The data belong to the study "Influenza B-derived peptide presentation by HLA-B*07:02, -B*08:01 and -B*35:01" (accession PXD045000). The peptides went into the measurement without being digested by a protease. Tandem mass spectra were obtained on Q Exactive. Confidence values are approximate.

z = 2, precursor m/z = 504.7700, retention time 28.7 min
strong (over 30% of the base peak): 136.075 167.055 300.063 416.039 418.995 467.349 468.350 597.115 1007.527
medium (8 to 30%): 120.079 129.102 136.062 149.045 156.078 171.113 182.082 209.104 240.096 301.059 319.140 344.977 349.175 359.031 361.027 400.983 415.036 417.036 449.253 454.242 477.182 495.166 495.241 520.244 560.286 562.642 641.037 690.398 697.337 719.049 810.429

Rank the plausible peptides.
#1 TPLHVAAHY (0.99)

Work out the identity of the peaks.
136.08: Imm-Y
171.11: a2
182.08: y1
319.14: y2
349.18: y6(2+)
449.25: b4
454.24: y8(2+)
560.29: y5
690.40: b7
697.34: y6
810.43: y7

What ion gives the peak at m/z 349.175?
The ion at m/z 349.175 is y6(2+), corresponding to the last 6 residues (HVAAHY), charge 2+.

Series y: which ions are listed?
y1, y2, y5, y6, y7 and y8.

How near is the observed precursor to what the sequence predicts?
The calculated m/z is 504.7667, so the error is +6.5 ppm.

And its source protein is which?
Ankyrin repeat and SOCS box protein 7 (ASB7, Q9H672), residues 119 to 127 (not unique: other genes encoding it, 2).